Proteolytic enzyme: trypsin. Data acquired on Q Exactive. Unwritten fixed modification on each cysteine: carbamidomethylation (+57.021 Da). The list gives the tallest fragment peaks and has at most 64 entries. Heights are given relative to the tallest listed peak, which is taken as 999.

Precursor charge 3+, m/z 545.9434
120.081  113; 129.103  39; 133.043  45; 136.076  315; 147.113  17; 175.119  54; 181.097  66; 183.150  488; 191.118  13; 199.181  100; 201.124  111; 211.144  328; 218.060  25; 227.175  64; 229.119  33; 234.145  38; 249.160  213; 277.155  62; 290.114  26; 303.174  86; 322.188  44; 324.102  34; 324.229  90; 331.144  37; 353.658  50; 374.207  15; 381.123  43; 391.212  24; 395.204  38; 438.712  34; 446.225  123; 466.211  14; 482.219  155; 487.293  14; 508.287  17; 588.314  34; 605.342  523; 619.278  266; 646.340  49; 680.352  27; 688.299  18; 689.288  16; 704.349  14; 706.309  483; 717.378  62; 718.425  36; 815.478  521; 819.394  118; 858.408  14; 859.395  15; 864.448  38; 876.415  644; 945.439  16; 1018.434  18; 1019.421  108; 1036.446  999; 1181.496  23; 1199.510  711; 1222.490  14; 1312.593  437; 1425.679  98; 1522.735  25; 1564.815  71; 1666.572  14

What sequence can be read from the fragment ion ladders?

A precursor at m/z 545.9434 with charge 3+ means a neutral mass of 1634.808 Da.

Starting from water plus a proton (19.018), the y series reads from the C-terminus:
y1 175.119: +156.101 = R
y2 322.188: +147.069 = F
y3 482.219: +160.031 = C(+57.02)
y4 619.278: +137.059 = H
y5 706.309: +87.031 = S
y6 819.394: +113.085 = L/I
y7 876.415: +57.021 = G
y8 1036.446: +160.031 = C(+57.02)
y9 1199.510: +163.064 = Y
y10 1312.593: +113.083 = L/I
y11 1425.679: +113.086 = L/I
y12 1522.735: +97.056 = P
Difference between MH+ and the last y ion: 113.08 = L/I

b series, N-terminal end first, starting from the mass of a proton (1.007):
b2 211.144: +210.137 = a gap that could be L/I + P
b3 324.229: +113.085 = L/I

Match: LPLLYCGLSHCFR, calculated mass 1634.806 Da. The ladders do not distinguish L from I.

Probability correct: 0.99
What each peak is: 120.081 -> F immonium, 133.043 -> C(cam) immonium, 136.076 -> Y immonium, 175.119 -> y1, 183.150 -> a2, 199.181 -> internal-LL-CO, 201.124 -> internal-LS, 211.144 -> b2, 218.060 -> internal-CG, 227.175 -> internal-LL, 322.188 -> y2, 324.102 -> internal-YC, 324.229 -> b3, 331.144 -> internal-CGL, 353.658 -> y5^2+, 381.123 -> internal-YCG, 438.712 -> y7^2+, 482.219 -> y3, 619.278 -> y4, 688.299 -> y5-H2O, 689.288 -> y5-NH3, 704.349 -> internal-PLLYCG, 706.309 -> y5, 819.394 -> y6, 858.408 -> y7-H2O, 859.395 -> y7-NH3, 876.415 -> y7, 1018.434 -> y8-H2O, 1019.421 -> y8-NH3, 1036.446 -> y8, 1181.496 -> y9-H2O, 1199.510 -> y9, 1312.593 -> y10, 1425.679 -> y11, 1522.735 -> y12
Likely co-fragmented peptide: LYPLPLYGR, charge 2, m/z 546.32; its peaks: 277.155 -> b2, 374.207 -> b3, 395.204 -> y3, 487.293 -> b4, 508.287 -> y4, 605.342 -> y5, 718.425 -> y6, 815.478 -> y7